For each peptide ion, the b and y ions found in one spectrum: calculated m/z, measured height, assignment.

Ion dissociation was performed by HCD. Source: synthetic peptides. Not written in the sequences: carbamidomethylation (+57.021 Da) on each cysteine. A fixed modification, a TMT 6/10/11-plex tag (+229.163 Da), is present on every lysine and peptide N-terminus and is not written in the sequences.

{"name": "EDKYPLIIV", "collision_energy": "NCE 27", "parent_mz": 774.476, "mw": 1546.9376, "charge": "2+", "m_z": [231.1703, 359.2128, 474.2397, 497.7841, 546.3105, 554.3912, 602.8525, 659.3946, 715.9366, 831.4976, 994.5610, 1074.7124, 1204.6978, 1317.7819], "I": [40, 20, 70, 90, 20, 20, 380, 1000, 760, 10, 40, 40, 20, 20], "ann": ["y2", "b1", "b2", "b4 2+", "b5 2+", "y5", "b6 2+", "b7 2+", "b8 2+", "b3", "b4", "y7", "b6", "b7"]}

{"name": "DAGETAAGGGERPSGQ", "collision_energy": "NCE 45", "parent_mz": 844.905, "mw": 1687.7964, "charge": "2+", "m_z": [147.0764, 204.0979, 291.1299, 345.1971, 388.1827, 416.2343, 473.2557, 544.2838, 602.2983, 651.3178, 673.3264, 703.3460, 730.3478, 774.3831, 787.3693, 844.3907, 845.4202, 902.4417, 915.4279, 959.4631, 986.4650, 1016.4846, 1087.5127, 1145.5272, 1216.5553, 1273.5768, 1344.6139], "I": [140, 170, 130, 1000, 560, 310, 240, 160, 470, 40, 20, 350, 70, 280, 60, 90, 260, 80, 90, 90, 80, 50, 80, 60, 90, 50, 180], "ann": ["y1", "y2", "y3", "b1", "y4", "b2", "b3", "y5", "b4", "b12 2+", "y6", "b5", "y7", "b6", "y8", "y9", "b7", "b8", "y10", "b9", "y11", "b10", "y12", "b11", "y13", "y14", "y15"]}

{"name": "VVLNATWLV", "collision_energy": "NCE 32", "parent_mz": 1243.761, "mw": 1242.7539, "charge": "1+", "m_z": [231.1703, 329.2386, 428.3070, 541.3911, 655.4340, 726.4711, 827.5188, 1013.5981, 1126.6823], "I": [60, 850, 1000, 690, 790, 600, 700, 130, 50], "ann": ["y2", "b1", "b2", "b3", "b4", "b5", "b6", "b7", "b8"]}

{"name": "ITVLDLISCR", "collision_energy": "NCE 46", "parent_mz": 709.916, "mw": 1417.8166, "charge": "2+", "m_z": [175.1190, 335.1496, 343.2543, 422.1816, 444.3019, 535.2657, 543.3704, 648.3497, 656.4544, 763.3767, 771.4814, 876.4608, 884.5654, 975.5292, 1076.5769], "I": [490, 130, 460, 140, 460, 80, 350, 660, 140, 80, 1000, 50, 90, 40, 80], "ann": ["y1", "y2", "b1", "y3", "b2", "y4", "b3", "y5", "b4", "y6", "b5", "y7", "b6", "y8", "y9"]}

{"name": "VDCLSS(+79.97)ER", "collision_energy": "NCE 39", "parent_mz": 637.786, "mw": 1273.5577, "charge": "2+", "m_z": [175.1190, 304.1616, 329.2386, 444.2656, 604.2962, 717.3802, 804.4123], "I": [1000, 290, 240, 780, 630, 300, 30], "ann": ["y1", "y2", "b1", "b2", "b3", "b4", "b5"]}

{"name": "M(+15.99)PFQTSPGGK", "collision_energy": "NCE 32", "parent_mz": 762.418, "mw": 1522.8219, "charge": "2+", "m_z": [376.2757, 377.2056, 433.2972, 490.3187, 574.3191, 587.3714, 621.3268, 674.4034, 749.3854, 775.4511, 850.4330, 903.5097, 937.4651, 1147.6309], "I": [130, 810, 60, 60, 200, 1000, 50, 440, 100, 400, 60, 140, 100, 910], "ann": ["y1", "b1", "y2", "y3", "y9 2+", "y4", "b3", "y5", "b4", "y6", "b5", "y7", "b6", "y9"]}

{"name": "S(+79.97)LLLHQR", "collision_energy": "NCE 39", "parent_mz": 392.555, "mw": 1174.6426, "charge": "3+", "m_z": [175.1190, 220.6219, 277.1639, 303.1775, 397.1686, 440.2365, 510.2526, 553.3205, 623.3367, 666.4045], "I": [660, 580, 60, 630, 430, 1000, 60, 400, 120, 50], "ann": ["y1", "y3 2+", "y4 2+", "y2", "b1", "y3", "b2", "y4", "b3", "y5"]}

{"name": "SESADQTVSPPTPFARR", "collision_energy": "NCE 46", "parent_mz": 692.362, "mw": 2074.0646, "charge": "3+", "m_z": [175.1190, 317.2022, 323.6928, 331.2201, 374.2166, 402.2572, 422.7430, 446.2448, 471.2694, 514.7855, 533.2769, 549.3256, 604.3140, 646.3784, 719.3409, 747.4260, 844.4788, 847.3995, 941.5316, 948.4471, 1028.5636, 1047.5156], "I": [420, 130, 100, 10, 10, 20, 70, 310, 90, 30, 410, 10, 450, 80, 1000, 10, 70, 300, 50, 110, 20, 10], "ann": ["y1", "b1", "y5 2+", "y2", "y6 2+", "y3", "y7 2+", "b2", "y8 2+", "y9 2+", "b3", "y4", "b4", "y5", "b5", "y6", "y7", "b6", "y8", "b7", "y9", "b8"]}

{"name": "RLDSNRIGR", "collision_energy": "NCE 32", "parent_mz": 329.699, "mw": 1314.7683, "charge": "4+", "m_z": [175.1190, 193.6393, 232.1404, 307.6948, 308.1879, 324.5243, 345.2245, 351.2108, 351.7039, 381.2262, 408.2323, 409.2174, 465.7594, 614.3823, 815.4573], "I": [900, 170, 800, 710, 210, 120, 480, 90, 1000, 70, 240, 420, 210, 60, 60], "ann": ["y1", "b1 2+", "y2", "b3 2+", "y5 2+", "b6 3+", "y3", "b4 2+", "y6 2+", "b8 3+", "b5 2+", "y7 2+", "y8 2+", "b3", "b5"]}

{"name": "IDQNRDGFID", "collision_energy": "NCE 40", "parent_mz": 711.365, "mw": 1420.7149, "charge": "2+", "m_z": [247.1288, 343.2543, 428.7455, 458.2812, 486.2590, 514.7698, 586.3398, 588.3040, 644.8460, 700.3827, 722.3468, 836.3897, 964.4483, 1028.5322, 1079.4752], "I": [140, 370, 160, 1000, 480, 290, 270, 440, 110, 220, 80, 80, 430, 30, 200], "ann": ["y2", "b1", "b5 2+", "b2", "b6 2+", "b7 2+", "b3", "b8 2+", "b9 2+", "b4", "y6", "y7", "y8", "b7", "y9"]}